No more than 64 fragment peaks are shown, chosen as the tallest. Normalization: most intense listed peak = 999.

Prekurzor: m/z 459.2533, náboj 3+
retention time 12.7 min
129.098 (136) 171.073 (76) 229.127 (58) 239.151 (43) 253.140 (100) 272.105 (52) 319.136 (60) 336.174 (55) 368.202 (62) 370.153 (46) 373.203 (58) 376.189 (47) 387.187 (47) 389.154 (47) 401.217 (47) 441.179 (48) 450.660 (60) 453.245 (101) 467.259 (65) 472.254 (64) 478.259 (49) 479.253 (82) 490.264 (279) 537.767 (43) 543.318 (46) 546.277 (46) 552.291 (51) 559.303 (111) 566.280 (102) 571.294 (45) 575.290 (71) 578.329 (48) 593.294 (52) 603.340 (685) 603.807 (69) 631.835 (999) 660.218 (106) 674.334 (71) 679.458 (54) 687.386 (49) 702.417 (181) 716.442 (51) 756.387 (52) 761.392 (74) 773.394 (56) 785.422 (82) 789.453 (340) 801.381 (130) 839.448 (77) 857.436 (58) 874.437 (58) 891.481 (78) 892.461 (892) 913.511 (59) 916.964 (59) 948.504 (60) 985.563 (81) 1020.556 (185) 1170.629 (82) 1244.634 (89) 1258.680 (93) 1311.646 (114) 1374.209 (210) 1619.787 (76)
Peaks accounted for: precursor-H2O+++ 453.245, b5-NH3 467.259, y4-H2O 472.254, y4 490.264, y5 603.340, y12++ 631.835, b7 674.334, y6 702.417, b8-NH3 756.387, b8 773.394, y7 789.453, y8-H2O 874.437, y8 892.461, y9 1020.556, b12 1244.634
Peptide call: LGGQKCSVIRDSL (99%)
PTMs: none | Precursor error: +6.6 ppm | Matched intensity: 54% | Neutral mass: 1374.738 Da | Order not shown by the fragments: G2-Q4, R10-S12

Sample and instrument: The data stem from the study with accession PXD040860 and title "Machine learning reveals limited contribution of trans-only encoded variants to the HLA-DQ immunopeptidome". Origin (species): Homo sapiens. Conditions of this sample: run type: fraction series; strain: IHW09013; material: HLA-homozygous B lymphoblastoid cells; medium: RPMI with 15% fetal bovine serum and sodium pyruvate; extract: HLA-DQ-bound peptides (SPVL3 antibody affinity eluate); fraction: RP-HPLC fraction 19. Note that the peptides were measured with no protease digestion. The experiment used TripleTOF 5600 as its mass spectrometer.